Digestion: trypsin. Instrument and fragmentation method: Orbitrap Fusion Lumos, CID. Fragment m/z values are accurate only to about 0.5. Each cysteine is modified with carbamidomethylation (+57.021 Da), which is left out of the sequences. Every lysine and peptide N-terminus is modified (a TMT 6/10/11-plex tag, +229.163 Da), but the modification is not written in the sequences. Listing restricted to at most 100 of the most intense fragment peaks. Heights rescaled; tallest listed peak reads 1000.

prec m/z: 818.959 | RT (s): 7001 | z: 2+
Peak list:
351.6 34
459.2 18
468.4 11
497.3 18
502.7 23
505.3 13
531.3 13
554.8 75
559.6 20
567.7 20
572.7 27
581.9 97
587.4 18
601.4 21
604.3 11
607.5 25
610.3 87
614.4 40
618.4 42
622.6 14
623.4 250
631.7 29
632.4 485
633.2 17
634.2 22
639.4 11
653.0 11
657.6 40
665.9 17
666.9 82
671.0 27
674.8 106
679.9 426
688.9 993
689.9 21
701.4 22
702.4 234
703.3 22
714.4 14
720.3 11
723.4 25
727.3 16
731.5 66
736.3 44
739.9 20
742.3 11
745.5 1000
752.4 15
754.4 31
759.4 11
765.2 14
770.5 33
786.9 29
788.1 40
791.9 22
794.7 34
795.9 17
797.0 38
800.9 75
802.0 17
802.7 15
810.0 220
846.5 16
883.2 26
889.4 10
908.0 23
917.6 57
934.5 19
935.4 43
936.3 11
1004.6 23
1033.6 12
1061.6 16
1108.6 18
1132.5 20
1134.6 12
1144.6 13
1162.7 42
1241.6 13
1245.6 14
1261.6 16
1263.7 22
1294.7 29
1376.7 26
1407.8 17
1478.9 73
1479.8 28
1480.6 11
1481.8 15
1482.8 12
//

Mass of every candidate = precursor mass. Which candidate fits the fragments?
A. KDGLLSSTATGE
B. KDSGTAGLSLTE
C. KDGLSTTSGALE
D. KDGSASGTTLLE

Best fit: D

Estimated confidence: firm
Fragment annotation: 581.9 b8 2+; 623.4 b9-H2O 2+; 632.4 b9 2+; 679.9 b10-H2O 2+; 688.9 b10 2+; 702.4 b2; 703.3 b2 iso1; 731.5 a3; 745.5 b11 2+; 810.0 precursor-H2O 2+; 917.6 b5; 935.4 y10; 936.3 y10 iso1; 1004.6 b6; 1162.7 b8; 1263.7 b9; 1376.7 b10